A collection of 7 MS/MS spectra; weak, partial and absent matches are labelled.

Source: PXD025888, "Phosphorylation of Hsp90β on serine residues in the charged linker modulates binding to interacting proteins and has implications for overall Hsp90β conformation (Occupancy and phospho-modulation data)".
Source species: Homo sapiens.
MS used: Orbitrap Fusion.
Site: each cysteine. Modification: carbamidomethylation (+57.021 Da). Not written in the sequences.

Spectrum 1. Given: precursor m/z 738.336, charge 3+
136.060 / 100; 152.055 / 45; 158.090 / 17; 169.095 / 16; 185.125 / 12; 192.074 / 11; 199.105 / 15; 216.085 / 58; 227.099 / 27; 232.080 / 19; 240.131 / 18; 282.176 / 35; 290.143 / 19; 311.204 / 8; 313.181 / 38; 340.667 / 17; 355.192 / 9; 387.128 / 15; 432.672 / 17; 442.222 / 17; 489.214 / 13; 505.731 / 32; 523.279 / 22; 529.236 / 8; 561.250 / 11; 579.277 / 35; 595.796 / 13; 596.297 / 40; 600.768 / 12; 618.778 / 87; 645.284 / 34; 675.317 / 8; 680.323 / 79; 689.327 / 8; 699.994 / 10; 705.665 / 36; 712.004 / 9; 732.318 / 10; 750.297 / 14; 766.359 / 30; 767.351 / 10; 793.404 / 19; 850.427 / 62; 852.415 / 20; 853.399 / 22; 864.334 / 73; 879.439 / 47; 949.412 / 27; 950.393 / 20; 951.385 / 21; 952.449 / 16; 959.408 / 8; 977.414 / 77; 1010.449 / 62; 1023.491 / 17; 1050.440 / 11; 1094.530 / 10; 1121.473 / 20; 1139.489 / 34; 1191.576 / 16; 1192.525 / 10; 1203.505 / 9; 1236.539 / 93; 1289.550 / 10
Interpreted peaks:
m/z 185.125: y1+
m/z 313.181: y2+
m/z 442.222: y3+
m/z 579.277: y4+
m/z 290.143: y4++
m/z 680.323: y5+
m/z 340.667: y5++
m/z 793.404: y6+
m/z 850.427: y7+
m/z 1010.449: y8+
m/z 505.731: y8++
m/z 1139.489: y9+
m/z 1236.539: y10+
m/z 618.778: y10++
m/z 675.317: y11++
m/z 355.192: b3+
m/z 750.297: b6+
m/z 864.334: b7+
m/z 432.672: b7++
m/z 977.414: b8+
m/z 489.214: b8++
m/z 1203.505: b10+
m/z 1121.473: y9-H2O+
m/z 561.250: y9-H2O++
m/z 169.095: b3-H2O++
m/z 523.279: b5-H3PO4+
m/z 766.359: b7-H3PO4+
m/z 879.439: b8-H3PO4+
m/z 959.408: b8-H2O+
m/z 949.412: a8+
m/z 705.665: parent-H3PO4+++
m/z 732.318: parent-H2O+++
m/z 199.105: int. PE-CO
m/z 227.099: int. PE
m/z 387.128: int. PEC
m/z 767.351: b7-H3PO4+ isotope
Possible sequences:
1. STR[+10.0083]S[+79.9663]VENLPECGITHEQR[+10.0083] (70%)
2. S[+79.9663]TR[+10.0083]SVENLPECGITHEQR[+10.0083] (20%)
3. ST[+79.9663]R[+10.0083]SVENLPECGITHEQR[+10.0083] (10%)
The site of the modification is ambiguous.

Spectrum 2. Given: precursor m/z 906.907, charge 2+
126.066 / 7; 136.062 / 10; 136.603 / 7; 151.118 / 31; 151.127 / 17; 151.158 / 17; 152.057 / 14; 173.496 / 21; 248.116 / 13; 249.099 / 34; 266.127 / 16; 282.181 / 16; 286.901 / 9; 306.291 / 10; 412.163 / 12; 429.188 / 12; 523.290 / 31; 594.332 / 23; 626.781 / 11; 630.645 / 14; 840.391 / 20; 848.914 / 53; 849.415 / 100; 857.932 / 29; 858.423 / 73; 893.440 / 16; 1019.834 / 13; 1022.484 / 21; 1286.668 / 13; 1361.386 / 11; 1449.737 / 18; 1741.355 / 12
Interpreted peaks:
m/z 282.181: y2+
m/z 523.290: y5+
m/z 594.332: y6+
m/z 266.127: b2+
m/z 429.188: b3+
m/z 893.440: y9-H3PO4+
m/z 1022.484: y10-H3PO4+
m/z 248.116: b2-H2O+
m/z 249.099: b2-NH3+
m/z 412.163: b3-NH3+
Possible sequences:
1. QHYQK[+8.0142]ETES[+79.9663]APGSPR[+10.0083] (85%)
2. QHYQK[+8.0142]ET[+79.9663]ESAPGSPR[+10.0083] (15%)
The site of the modification is ambiguous.
Modified residues: a heavy SILAC label on K5, phosphorylation on S9 and a heavy SILAC label on R15

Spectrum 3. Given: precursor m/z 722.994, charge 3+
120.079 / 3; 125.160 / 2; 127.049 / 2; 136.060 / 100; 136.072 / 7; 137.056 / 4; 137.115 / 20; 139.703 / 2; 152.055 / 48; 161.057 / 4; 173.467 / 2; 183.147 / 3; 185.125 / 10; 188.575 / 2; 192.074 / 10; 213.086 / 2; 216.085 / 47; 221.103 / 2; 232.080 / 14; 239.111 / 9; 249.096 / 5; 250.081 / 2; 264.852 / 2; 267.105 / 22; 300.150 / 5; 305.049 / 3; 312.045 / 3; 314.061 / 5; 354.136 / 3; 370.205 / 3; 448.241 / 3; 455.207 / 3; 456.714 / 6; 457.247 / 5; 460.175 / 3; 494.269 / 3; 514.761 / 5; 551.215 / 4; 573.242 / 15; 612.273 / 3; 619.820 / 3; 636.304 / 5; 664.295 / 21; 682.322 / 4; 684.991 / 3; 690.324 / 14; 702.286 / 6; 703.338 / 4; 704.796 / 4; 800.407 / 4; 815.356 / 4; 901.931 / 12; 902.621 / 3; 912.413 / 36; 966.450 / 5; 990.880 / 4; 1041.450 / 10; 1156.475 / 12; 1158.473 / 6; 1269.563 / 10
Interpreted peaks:
m/z 185.125: y1+
m/z 300.150: y2+
m/z 573.242: y5+
m/z 702.286: y6+
m/z 815.356: y7+
m/z 912.413: y8+
m/z 456.714: y8++
m/z 1041.450: y9+
m/z 1156.475: y10+
m/z 1269.563: y11+
m/z 703.338: y12++
m/z 267.105: b2+
m/z 354.136: b3+
m/z 901.931: y17-H3PO4++
m/z 966.450: y18-H3PO4++
m/z 249.096: b2-H2O+
m/z 551.215: b6-H3PO4+
m/z 664.295: b7-H3PO4+
m/z 800.407: b8-H3PO4+
m/z 457.247: b9-H3PO4++
m/z 514.761: b10-H3PO4++
m/z 239.111: a2+
m/z 690.324: parent-H3PO4+++
m/z 455.207: int. IDEP
m/z 494.269: int. K[+8.0142]IDE
Possible sequences:
1. HESGAS[+79.9663]IK[+8.0142]IDEPLEGSEDR[+10.0083] (85%)
2. HES[+79.9663]GASIK[+8.0142]IDEPLEGSEDR[+10.0083] (10%)
The site of the modification is ambiguous.
Modified residues: phosphorylation on S6, a heavy SILAC label on K8 and a heavy SILAC label on R19

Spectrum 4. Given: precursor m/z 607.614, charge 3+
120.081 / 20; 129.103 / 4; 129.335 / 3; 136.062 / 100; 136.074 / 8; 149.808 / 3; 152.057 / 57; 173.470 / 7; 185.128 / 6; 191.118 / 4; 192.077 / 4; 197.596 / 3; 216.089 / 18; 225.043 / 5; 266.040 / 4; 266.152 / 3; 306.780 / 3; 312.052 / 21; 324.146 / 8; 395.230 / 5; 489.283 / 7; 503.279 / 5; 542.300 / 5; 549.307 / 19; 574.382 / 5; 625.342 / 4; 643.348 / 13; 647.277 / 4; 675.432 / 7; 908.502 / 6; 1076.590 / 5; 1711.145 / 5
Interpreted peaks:
m/z 185.128: y1+
m/z 647.277: y5+
m/z 324.146: y5++
m/z 395.230: b3+
m/z 542.300: b4+
m/z 643.348: b5+
m/z 549.307: y5-H3PO4+
m/z 625.342: b5-H2O+
m/z 503.279: b9-H3PO4++
m/z 1076.590: b10-H3PO4+
m/z 266.152: int. PAP
m/z 120.081: immonium F
Possible sequences:
1. R[+10.0083]IDFTPVS[+79.9663]PAPS[+79.9663]PTR[+10.0083] (85%)
2. R[+10.0083]IDFTPVS[+79.9663]PAPSPT[+79.9663]R[+10.0083] (10%)
The site of the modification is ambiguous.
Modified residues: a heavy SILAC label on R1, phosphorylation on S8, phosphorylation on S12 and a heavy SILAC label on R15

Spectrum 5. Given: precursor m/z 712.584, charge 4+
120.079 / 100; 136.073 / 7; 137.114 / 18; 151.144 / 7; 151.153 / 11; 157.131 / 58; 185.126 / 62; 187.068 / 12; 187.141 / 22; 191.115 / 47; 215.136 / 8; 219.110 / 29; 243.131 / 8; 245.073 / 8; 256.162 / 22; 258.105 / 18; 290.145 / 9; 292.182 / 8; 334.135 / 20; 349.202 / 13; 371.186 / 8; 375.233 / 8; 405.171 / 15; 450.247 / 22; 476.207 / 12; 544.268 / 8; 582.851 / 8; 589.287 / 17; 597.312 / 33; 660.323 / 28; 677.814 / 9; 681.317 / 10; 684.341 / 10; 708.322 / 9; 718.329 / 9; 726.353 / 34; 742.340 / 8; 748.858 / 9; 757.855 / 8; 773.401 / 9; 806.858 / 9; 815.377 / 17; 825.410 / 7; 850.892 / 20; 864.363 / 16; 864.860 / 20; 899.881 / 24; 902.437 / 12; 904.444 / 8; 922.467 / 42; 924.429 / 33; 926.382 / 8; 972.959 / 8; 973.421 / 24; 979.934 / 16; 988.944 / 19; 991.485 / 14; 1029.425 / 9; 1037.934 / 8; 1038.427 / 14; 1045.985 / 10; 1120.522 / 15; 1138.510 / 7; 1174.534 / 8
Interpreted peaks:
m/z 292.182: y2+
m/z 349.202: y3+
m/z 450.247: y4+
m/z 597.312: y5+
m/z 726.353: y6+
m/z 825.410: y7+
m/z 922.467: y8+
m/z 677.814: y11++
m/z 742.340: y12++
m/z 806.858: y13++
m/z 864.363: y14++
m/z 899.881: y15++
m/z 973.421: y16++
m/z 1037.934: y17++
m/z 185.126: b2+
m/z 256.162: b3+
m/z 589.287: b6+
m/z 660.323: b7+
m/z 773.401: b8+
m/z 902.437: b9+
m/z 815.377: b15++
m/z 137.114: y1-H2O+
m/z 991.485: y9-H3PO4+
m/z 1120.522: y10-H3PO4+
m/z 757.855: y13-H3PO4++
m/z 850.892: y15-H3PO4++
m/z 924.429: y16-H3PO4++
m/z 988.944: y17-H3PO4++
m/z 1029.425: y17-NH3++
m/z 1138.510: y20-H3PO4++
m/z 157.131: a2+
m/z 708.322: parent-NH3++++
m/z 187.068: int. AD
m/z 191.115: int. AF-CO
m/z 215.136: int. LE-CO
m/z 219.110: int. AF
m/z 243.131: int. LE
m/z 245.073: int. DE
m/z 258.105: int. ADA
m/z 290.145: int. AAF
m/z 334.135: int. FAD
m/z 371.186: int. ADAL
m/z 405.171: int. AFAD
m/z 120.079: immonium F
m/z 864.860: y14++ isotope
m/z 1038.427: y17++ isotope
Possible sequences:
1. LAAFADALEFADEEK[+8.0142]ES[+79.9663]PVEFTGHK[+8.0142] (99%)
Modified residues: a heavy SILAC label on K15, phosphorylation on S17 and a heavy SILAC label on K25

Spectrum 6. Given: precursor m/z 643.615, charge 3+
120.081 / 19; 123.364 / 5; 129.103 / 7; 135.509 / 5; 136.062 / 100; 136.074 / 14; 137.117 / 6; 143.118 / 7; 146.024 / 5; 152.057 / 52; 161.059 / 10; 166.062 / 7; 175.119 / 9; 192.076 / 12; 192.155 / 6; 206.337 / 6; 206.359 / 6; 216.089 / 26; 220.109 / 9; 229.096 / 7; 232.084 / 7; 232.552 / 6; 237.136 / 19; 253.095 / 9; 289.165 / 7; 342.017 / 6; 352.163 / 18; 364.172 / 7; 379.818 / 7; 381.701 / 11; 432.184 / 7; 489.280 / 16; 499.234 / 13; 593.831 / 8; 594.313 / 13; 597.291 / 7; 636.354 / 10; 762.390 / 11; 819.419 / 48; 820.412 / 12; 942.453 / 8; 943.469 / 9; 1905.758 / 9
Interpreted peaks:
m/z 175.119: y1+
m/z 289.165: y2+
m/z 489.280: y4+
m/z 636.354: y5+
m/z 237.136: b2+
m/z 352.163: b3+
m/z 499.234: b4+
m/z 762.390: y7-H3PO4+
m/z 381.701: y7-H3PO4++
m/z 819.419: y8-H3PO4+
m/z 229.096: int. GNG
m/z 120.081: immonium F
m/z 820.412: y8-H3PO4+ isotope
Possible sequences:
1. VHDFPSGNGTGGS[+79.9663]FSLNR (98%)
Modified residues: phosphorylation on S13

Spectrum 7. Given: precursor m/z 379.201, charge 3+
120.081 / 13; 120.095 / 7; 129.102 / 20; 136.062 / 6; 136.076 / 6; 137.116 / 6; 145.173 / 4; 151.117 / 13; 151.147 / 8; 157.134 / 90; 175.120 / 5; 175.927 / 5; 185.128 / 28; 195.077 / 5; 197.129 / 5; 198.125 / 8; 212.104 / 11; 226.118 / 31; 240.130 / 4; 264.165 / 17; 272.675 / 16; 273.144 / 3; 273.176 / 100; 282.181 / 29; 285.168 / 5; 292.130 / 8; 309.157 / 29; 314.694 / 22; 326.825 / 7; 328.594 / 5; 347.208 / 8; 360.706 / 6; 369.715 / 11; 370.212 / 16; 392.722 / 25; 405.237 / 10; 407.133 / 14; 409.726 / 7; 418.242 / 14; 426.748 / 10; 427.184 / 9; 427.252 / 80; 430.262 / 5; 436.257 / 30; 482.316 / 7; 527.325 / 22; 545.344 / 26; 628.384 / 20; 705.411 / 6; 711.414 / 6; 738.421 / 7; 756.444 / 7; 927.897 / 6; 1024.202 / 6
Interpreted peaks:
m/z 545.344: y4+
m/z 273.176: y4++
m/z 185.128: b2+
m/z 282.181: b3+
m/z 527.325: y4-H2O+
m/z 628.384: y5-H3PO4+
m/z 314.694: y5-H3PO4++
m/z 264.165: b3-H2O+
m/z 756.444: b7-H3PO4+
m/z 427.252: b8-H3PO4++
m/z 157.134: a2+
m/z 198.125: int. PQ-CO
m/z 226.118: int. PQ
m/z 407.133: int. PQT[+79.9663]
Possible sequences:
1. ALPQT[+79.9663]PR[+10.0083]PR[+10.0083] (99%)
Modified residues: phosphorylation on T5, a heavy SILAC label on R7 and a heavy SILAC label on R9